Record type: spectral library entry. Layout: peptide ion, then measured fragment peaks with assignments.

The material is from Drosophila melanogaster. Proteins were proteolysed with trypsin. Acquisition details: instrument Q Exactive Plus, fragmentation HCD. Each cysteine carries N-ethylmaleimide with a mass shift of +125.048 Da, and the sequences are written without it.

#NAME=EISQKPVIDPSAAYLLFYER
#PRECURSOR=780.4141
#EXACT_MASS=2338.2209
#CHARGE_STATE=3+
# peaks
m_z: 167.082 int: 8 id: internal PS-H2O | m_z: 169.134 int: 8 id: internal PV-CO | m_z: 175.119 int: 23 id: y(1) | m_z: 185.092 int: 8 id: internal PS | m_z: 185.165 int: 14 id: internal VI-CO |
m_z: 197.129 int: 13 id: internal PV | m_z: 199.181 int: 10 id: internal LL-CO | m_z: 201.124 int: 10 id: internal IS | m_z: 213.160 int: 10 id: internal VI | m_z: 215.139 int: 41 id: a(2) |
m_z: 216.098 int: 10 id: internal SQ | m_z: 225.123 int: 8 id: b(2)-H2O | m_z: 227.176 int: 7 id: internal LL | m_z: 229.118 int: 8 id: internal ID | m_z: 235.108 int: 6 id: internal AY |
m_z: 238.119 int: 7 id: internal PSA-H2O | m_z: 243.134 int: 18 id: b(2) | m_z: 249.160 int: 10 id: internal YL-CO | m_z: 256.129 int: 7 id: internal PSA | m_z: 277.155 int: 7 id: internal YL |
m_z: 282.109 int: 10 | m_z: 304.162 int: 9 id: y(2) | m_z: 312.156 int: 6 id: b(3)-H2O | m_z: 327.166 int: 13 id: internal PSAA | m_z: 425.238 int: 12 id: internal PVID |
m_z: 438.308 int: 7 id: internal KPVI | m_z: 467.225 int: 29 id: y(3) | m_z: 553.335 int: 9 | m_z: 579.812 int: 7 | m_z: 587.318 int: 7 |
m_z: 588.818 int: 10 id: b(11)-H2O²⁺ | m_z: 614.294 int: 82 id: y(4) | m_z: 624.334 int: 18 id: b(12)-H2O²⁺ | m_z: 633.342 int: 11 id: b(12)²⁺ | m_z: 653.397 int: 9 |
m_z: 659.854 int: 10 id: b(13)-H2O²⁺ | m_z: 665.345 int: 12 id: y(11)²⁺ | m_z: 668.859 int: 12 id: b(13)²⁺ | m_z: 701.358 int: 6 | m_z: 727.378 int: 100 id: y(5) |
m_z: 750.394 int: 7 id: b(14)²⁺ | m_z: 751.399 int: 7 | m_z: 764.432 int: 6 id: b(7)-H2O | m_z: 768.425 int: 12 | m_z: 840.462 int: 64 id: y(6) |
m_z: 871.465 int: 7 | m_z: 877.515 int: 7 id: b(8)-H2O | m_z: 895.525 int: 15 id: b(8) | m_z: 931.471 int: 14 | m_z: 953.559 int: 8 |
m_z: 954.560 int: 8 | m_z: 992.543 int: 21 id: b(9)-H2O | m_z: 1003.525 int: 70 id: y(7) | m_z: 1010.552 int: 38 id: b(9) | m_z: 1044.547 int: 8 |
m_z: 1049.551 int: 6 | m_z: 1057.529 int: 8 id: y(8)-NH3 | m_z: 1074.563 int: 52 id: y(8) | m_z: 1145.600 int: 26 id: y(9) | m_z: 1167.602 int: 7 |
m_z: 1232.631 int: 15 id: y(10) | m_z: 1329.686 int: 19 id: y(11) | m_z: 1336.710 int: 12 id: b(13) | m_z: 1753.915 int: 7 id: y(15)
Probability correct: 99%

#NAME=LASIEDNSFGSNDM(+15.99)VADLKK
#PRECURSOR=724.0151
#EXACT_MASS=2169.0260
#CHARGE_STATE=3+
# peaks
m_z: 155.082 int: 13 | m_z: 155.118 int: 11 | m_z: 157.134 int: 100 id: a(2) | m_z: 159.077 int: 11 id: internal AS | m_z: 173.092 int: 6 |
m_z: 173.129 int: 74 id: internal SI-CO | m_z: 175.119 int: 12 | m_z: 185.129 int: 91 id: b(2) | m_z: 201.124 int: 28 id: internal SI | m_z: 215.139 int: 6 id: internal IE-CO |
m_z: 226.119 int: 11 | m_z: 242.187 int: 9 id: internal LK | m_z: 243.134 int: 9 id: internal IE | m_z: 254.150 int: 45 id: b(3)-H2O | m_z: 272.160 int: 39 id: b(3) |
m_z: 275.208 int: 16 id: y(2) | m_z: 317.109 int: 7 id: internal DNS | m_z: 339.239 int: 14 | m_z: 357.250 int: 8 | m_z: 359.119 int: 8 id: internal EDN |
m_z: 367.234 int: 10 id: b(4)-H2O | m_z: 388.292 int: 27 id: y(3) | m_z: 410.131 int: 7 | m_z: 428.142 int: 10 | m_z: 445.194 int: 6 id: internal SIED |
m_z: 446.152 int: 7 id: internal EDNS | m_z: 503.319 int: 21 id: y(4) | m_z: 574.356 int: 27 id: y(5) | m_z: 597.295 int: 14 id: y(11)²⁺ | m_z: 643.687 int: 22 |
m_z: 667.369 int: 9 | m_z: 670.828 int: 20 id: y(12)²⁺ | m_z: 673.425 int: 12 id: y(6) | m_z: 683.367 int: 21 | m_z: 714.346 int: 17 id: y(13)²⁺ |
m_z: 731.411 int: 7 | m_z: 739.371 int: 7 id: y(14)-CH4SO²⁺ | m_z: 762.855 int: 7 id: y(14)-NH3²⁺ | m_z: 771.367 int: 21 id: y(14)²⁺ | m_z: 796.880 int: 12 id: y(15)-CH4SO²⁺ |
m_z: 820.373 int: 10 id: y(15)-NH3²⁺ | m_z: 820.462 int: 18 id: y(7) | m_z: 828.881 int: 42 id: y(15)²⁺ | m_z: 861.403 int: 21 id: y(16)-CH4SO²⁺ | m_z: 880.986 int: 9 |
m_z: 884.395 int: 29 id: y(16)-H2O²⁺ | m_z: 893.402 int: 84 id: y(16)²⁺ | m_z: 917.941 int: 9 id: y(17)-CH4SO²⁺ | m_z: 935.486 int: 12 id: y(8) | m_z: 949.945 int: 23 id: y(17)²⁺ |
m_z: 961.460 int: 28 id: y(18)-CH4SO²⁺ | m_z: 965.026 int: 25 | m_z: 984.454 int: 14 id: y(18)-H2O²⁺ | m_z: 993.460 int: 93 id: y(18)²⁺ | m_z: 996.979 int: 12 id: y(19)-CH4SO²⁺ |
m_z: 1000.547 int: 11 | m_z: 1028.978 int: 31 id: y(19)²⁺ | m_z: 1049.530 int: 14 id: y(9) | m_z: 1129.588 int: 17 id: y(11)-CH4SO | m_z: 1136.565 int: 15 id: y(10) |
m_z: 1193.584 int: 52 id: y(11) | m_z: 1276.649 int: 8 id: y(12)-CH4SO | m_z: 1340.654 int: 19 id: y(12) | m_z: 1427.682 int: 12 id: y(13)
Probability correct: 99%

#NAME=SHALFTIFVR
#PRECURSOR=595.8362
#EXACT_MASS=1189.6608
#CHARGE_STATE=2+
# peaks
m_z: 84.045 int: 9 | m_z: 84.081 int: 17 | m_z: 86.097 int: 100 id: immonium L/I | m_z: 87.056 int: 9 | m_z: 97.171 int: 7 |
m_z: 101.071 int: 4 | m_z: 102.055 int: 5 | m_z: 107.397 int: 4 | m_z: 110.072 int: 15 id: immonium H | m_z: 115.087 int: 4 |
m_z: 120.081 int: 31 id: immonium F | m_z: 129.102 int: 23 | m_z: 130.087 int: 6 | m_z: 136.076 int: 15 | m_z: 147.113 int: 10 |
m_z: 155.118 int: 9 | m_z: 159.092 int: 4 | m_z: 166.061 int: 4 | m_z: 167.093 int: 5 | m_z: 173.129 int: 5 |
m_z: 175.119 int: 18 id: y(1) | m_z: 183.113 int: 5 | m_z: 187.108 int: 7 | m_z: 195.088 int: 6 | m_z: 197.103 int: 12 id: a(2) |
m_z: 197.129 int: 6 | m_z: 199.181 int: 32 | m_z: 201.124 int: 7 | m_z: 207.088 int: 5 id: b(2)-H2O | m_z: 207.113 int: 24 |
m_z: 208.072 int: 13 | m_z: 209.103 int: 4 id: internal HA | m_z: 225.098 int: 87 id: b(2) | m_z: 227.176 int: 22 | m_z: 228.135 int: 5 |
m_z: 233.165 int: 4 | m_z: 235.108 int: 7 | m_z: 244.166 int: 5 | m_z: 251.176 int: 10 | m_z: 262.151 int: 4 |
m_z: 268.202 int: 5 | m_z: 278.125 int: 9 id: b(3)-H2O | m_z: 288.203 int: 4 | m_z: 296.136 int: 46 id: b(3) | m_z: 341.218 int: 8 |
m_z: 409.219 int: 11 id: b(4) | m_z: 425.245 int: 11 | m_z: 465.239 int: 5 | m_z: 482.266 int: 5 | m_z: 484.284 int: 4 |
m_z: 538.809 int: 9 | m_z: 552.322 int: 11 id: y(9)²⁺ | m_z: 569.315 int: 13 | m_z: 635.389 int: 15 id: y(5) | m_z: 752.421 int: 4 |
m_z: 765.398 int: 5 | m_z: 774.403 int: 8 | m_z: 782.456 int: 30 id: y(6) | m_z: 809.414 int: 9 | m_z: 849.483 int: 40 |
m_z: 895.540 int: 34 id: y(7) | m_z: 922.499 int: 15 | m_z: 963.527 int: 22 | m_z: 966.577 int: 68 id: y(8)
Probability correct: 99%

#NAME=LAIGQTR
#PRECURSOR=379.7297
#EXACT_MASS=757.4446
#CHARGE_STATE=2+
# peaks
m_z: 56.050 int: 2 | m_z: 63.814 int: 1 | m_z: 63.974 int: 1 | m_z: 63.976 int: 3 | m_z: 69.071 int: 2 |
m_z: 70.066 int: 14 | m_z: 72.082 int: 5 | m_z: 74.061 int: 2 id: immonium T | m_z: 84.045 int: 2 id: immonium Q-NH3 | m_z: 84.081 int: 9 |
m_z: 86.097 int: 100 id: immonium L/I | m_z: 86.124 int: 1 | m_z: 87.056 int: 1 | m_z: 88.040 int: 1 | m_z: 101.071 int: 2 id: immonium Q |
m_z: 110.072 int: 7 | m_z: 112.087 int: 1 id: immonium R-NH3 | m_z: 115.087 int: 1 | m_z: 120.081 int: 2 | m_z: 128.107 int: 3 |
m_z: 129.103 int: 12 | m_z: 130.086 int: 1 | m_z: 136.076 int: 1 | m_z: 147.113 int: 2 | m_z: 157.134 int: 19 id: a(2) |
m_z: 158.093 int: 1 id: y(1)-NH3 | m_z: 171.113 int: 1 id: internal IG | m_z: 173.129 int: 18 | m_z: 175.119 int: 6 id: y(1) | m_z: 183.149 int: 4 |
m_z: 185.129 int: 17 id: b(2) | m_z: 186.124 int: 3 | m_z: 197.129 int: 1 | m_z: 199.181 int: 5 | m_z: 201.124 int: 7 |
m_z: 211.144 int: 2 | m_z: 227.176 int: 1 | m_z: 231.124 int: 3 id: y(4)²⁺ | m_z: 232.140 int: 5 | m_z: 266.959 int: 1 |
m_z: 287.508 int: 1 | m_z: 287.669 int: 5 id: y(5)²⁺ | m_z: 287.843 int: 1 | m_z: 308.841 int: 1 | m_z: 312.177 int: 2 |
m_z: 324.163 int: 1 | m_z: 347.168 int: 2 | m_z: 395.216 int: 1 | m_z: 404.226 int: 2 id: y(3) | m_z: 460.251 int: 3 |
m_z: 461.247 int: 19 id: y(4) | m_z: 532.310 int: 2 | m_z: 537.290 int: 2 | m_z: 546.279 int: 3 | m_z: 559.320 int: 11 |
m_z: 574.331 int: 22 id: y(5) | m_z: 601.287 int: 2 | m_z: 645.368 int: 9 id: y(6)
Probability correct: 90%

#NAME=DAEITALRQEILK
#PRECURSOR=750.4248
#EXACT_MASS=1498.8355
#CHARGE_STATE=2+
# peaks
m_z: 110.072 int: 14 | m_z: 120.081 int: 17 | m_z: 129.102 int: 62 id: y(1)-H2O | m_z: 130.086 int: 36 id: y(1)-NH3 | m_z: 136.076 int: 12 |
m_z: 141.102 int: 8 | m_z: 143.118 int: 14 | m_z: 147.113 int: 77 id: y(1) | m_z: 159.077 int: 20 id: a(2) | m_z: 171.113 int: 26 |
m_z: 175.119 int: 18 | m_z: 183.113 int: 9 | m_z: 187.072 int: 38 id: b(2) | m_z: 200.140 int: 90 | m_z: 201.087 int: 11 id: internal AE |
m_z: 213.160 int: 8 | m_z: 215.139 int: 18 id: internal IT | m_z: 228.134 int: 100 | m_z: 246.156 int: 18 | m_z: 258.110 int: 9 id: internal QE |
m_z: 260.197 int: 54 id: y(2) | m_z: 272.172 int: 13 | m_z: 304.097 int: 9 | m_z: 316.114 int: 71 id: b(3) | m_z: 341.218 int: 59 |
m_z: 373.282 int: 13 id: y(3) | m_z: 429.200 int: 11 id: b(4) | m_z: 440.287 int: 18 | m_z: 472.252 int: 34 | m_z: 530.248 int: 8 id: b(5) |
m_z: 564.287 int: 14 id: b(10)²⁺ | m_z: 583.275 int: 8 id: b(6)-H2O | m_z: 592.872 int: 20 id: y(10)²⁺ | m_z: 600.312 int: 12 | m_z: 645.367 int: 9 |
m_z: 657.394 int: 14 id: y(11)²⁺ | m_z: 678.326 int: 8 | m_z: 692.911 int: 53 id: y(12)²⁺ | m_z: 741.427 int: 15 id: precursor-H2O²⁺ | m_z: 741.913 int: 22 id: precursor-NH3²⁺ |
m_z: 758.414 int: 68 | m_z: 763.375 int: 27 | m_z: 786.483 int: 11 id: y(6) | m_z: 812.461 int: 9 | m_z: 865.482 int: 8 |
m_z: 894.413 int: 20 | m_z: 895.421 int: 23 | m_z: 899.570 int: 9 id: y(7) | m_z: 903.466 int: 9 | m_z: 970.603 int: 27 id: y(8) |
m_z: 976.007 int: 12 | m_z: 1057.472 int: 24 | m_z: 1058.480 int: 76 | m_z: 1071.651 int: 50 id: y(9) | m_z: 1127.569 int: 54 id: b(10) |
m_z: 1156.546 int: 15 | m_z: 1157.548 int: 66 | m_z: 1176.646 int: 9 | m_z: 1184.731 int: 16 id: y(10) | m_z: 1240.652 int: 63 id: b(11) |
m_z: 1270.633 int: 36 | m_z: 1325.745 int: 14 id: a(12) | m_z: 1353.735 int: 55 id: b(12) | m_z: 1515.814 int: 11
Probability correct: 99%